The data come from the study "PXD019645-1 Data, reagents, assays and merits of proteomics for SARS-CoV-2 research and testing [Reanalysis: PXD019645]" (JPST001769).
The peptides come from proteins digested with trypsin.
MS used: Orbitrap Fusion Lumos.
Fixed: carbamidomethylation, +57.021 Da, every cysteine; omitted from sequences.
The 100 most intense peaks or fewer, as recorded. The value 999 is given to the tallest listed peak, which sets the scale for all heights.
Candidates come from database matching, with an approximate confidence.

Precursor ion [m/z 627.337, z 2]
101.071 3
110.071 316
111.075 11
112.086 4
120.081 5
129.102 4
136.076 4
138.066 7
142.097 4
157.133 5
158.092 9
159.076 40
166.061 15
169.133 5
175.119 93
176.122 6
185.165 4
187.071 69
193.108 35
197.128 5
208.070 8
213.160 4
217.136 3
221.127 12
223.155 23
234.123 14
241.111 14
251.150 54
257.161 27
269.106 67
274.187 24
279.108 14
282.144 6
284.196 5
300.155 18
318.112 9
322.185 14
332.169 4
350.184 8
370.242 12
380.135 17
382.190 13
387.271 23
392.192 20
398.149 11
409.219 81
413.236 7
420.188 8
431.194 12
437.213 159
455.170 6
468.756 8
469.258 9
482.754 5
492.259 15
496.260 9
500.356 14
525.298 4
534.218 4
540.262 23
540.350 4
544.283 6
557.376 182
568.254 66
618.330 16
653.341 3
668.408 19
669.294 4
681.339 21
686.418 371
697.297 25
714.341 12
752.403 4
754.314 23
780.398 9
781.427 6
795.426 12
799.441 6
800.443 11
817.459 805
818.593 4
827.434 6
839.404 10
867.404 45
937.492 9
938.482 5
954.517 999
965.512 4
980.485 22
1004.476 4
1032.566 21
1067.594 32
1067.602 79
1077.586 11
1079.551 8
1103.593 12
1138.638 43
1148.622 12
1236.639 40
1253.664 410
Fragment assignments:
175.119  y1
274.187  y2
387.271  y3
500.356  y4
557.376  y5
686.418  y6
817.459  y7
954.517  y8
1067.602  y9
1138.638  y10
187.071  b2
300.155  b3
437.213  b4
568.254  b5
697.297  b6
754.314  b7
867.404  b8
980.485  b9
1079.551  b10
158.092  y1-17
257.161  y2-17
370.242  y3-17
540.350  y5-17
668.408  y6-18
799.441  y7-18
937.492  y8-17
468.756  y8-18(2+)
525.298  y9-18(2+)
282.144  b3-18
159.076  a2
409.219  a4
540.262  a5
839.404  a8
618.330  precursor-18(2+)
1253.664  precursor
185.165  internal IV-28
213.160  internal IV
223.155  internal LH-28
241.111  internal HM-28
251.150  internal LH
269.106  internal HM
284.196  internal GLI
318.112  internal MEG
322.185  internal ALH
380.135  internal HME-18
382.190  internal LHM
398.149  internal HME
413.236  internal EGLI
431.194  internal MEGL
455.170  internal HMEG
110.071  Imm-H
112.086  Imm-R-17
111.075  Imm-H isotope
176.122  y1 isotope
469.258  y8-18(2+) isotope
Best hit: DALHMEGLIVR (99%)
Theoretical neutral mass: 1252.6598 Da
Cleavages seen: 10 of 10
Measured neutral mass: 1252.659 Da
Order not shown by the fragments: none